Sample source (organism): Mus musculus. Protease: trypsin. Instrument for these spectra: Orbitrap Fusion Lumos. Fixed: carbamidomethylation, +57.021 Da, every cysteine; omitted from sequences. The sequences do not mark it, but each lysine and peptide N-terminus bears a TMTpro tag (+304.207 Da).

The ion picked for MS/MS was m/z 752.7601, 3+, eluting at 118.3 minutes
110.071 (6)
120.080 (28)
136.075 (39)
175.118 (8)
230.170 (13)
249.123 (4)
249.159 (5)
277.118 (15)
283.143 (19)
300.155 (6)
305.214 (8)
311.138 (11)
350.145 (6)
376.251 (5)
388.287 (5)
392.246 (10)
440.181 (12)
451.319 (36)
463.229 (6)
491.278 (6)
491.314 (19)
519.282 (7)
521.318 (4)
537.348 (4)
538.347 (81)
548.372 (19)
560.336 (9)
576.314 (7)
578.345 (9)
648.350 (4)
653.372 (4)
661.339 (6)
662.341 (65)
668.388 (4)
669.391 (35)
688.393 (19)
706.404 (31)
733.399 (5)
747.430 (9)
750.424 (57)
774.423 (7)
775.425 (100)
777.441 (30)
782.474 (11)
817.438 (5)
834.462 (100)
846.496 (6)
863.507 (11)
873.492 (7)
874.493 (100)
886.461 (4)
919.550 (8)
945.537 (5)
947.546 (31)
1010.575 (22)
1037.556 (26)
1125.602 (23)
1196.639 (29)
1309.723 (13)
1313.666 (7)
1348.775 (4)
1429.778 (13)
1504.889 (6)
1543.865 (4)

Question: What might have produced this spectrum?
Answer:
1) SVSQAGLLADFIPDHLLR (very high, 99%)

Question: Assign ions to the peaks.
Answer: {"b(6)": 834.462, "y(4)": 538.347, "y(6)": 750.424, "b(4)": 706.404, "b(7)": 947.546, "b(5)": 777.441, "y(10)": 1196.639, "imm F": 120.080, "y(9)": 1125.602, "y(8)": 1010.575, "b(4)-18": 688.393, "b(2)": 491.314, "y(11)": 1309.723, "y(7)": 863.507, "b(1)": 392.246, "b(3)-18": 560.336, "b(3)": 578.345, "whole tag": 305.214, "a(7)": 919.550, "y(1)": 175.118, "PDHLL internal": 576.314, "IPDH internal": 463.229, "LAD internal": 300.155, "PDH internal": 350.145, "imm H": 110.071, "y(6)-17": 733.399, "b(6)-17": 817.438, "y(5)": 653.372, "y(4)-17": 521.318}

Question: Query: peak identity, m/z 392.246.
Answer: The signal at m/z 392.246 is annotated b(1): the first residue (S), charge 1+.

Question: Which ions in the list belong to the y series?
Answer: y1, y4, y5, y6, y7, y8, y9, y10 and y11.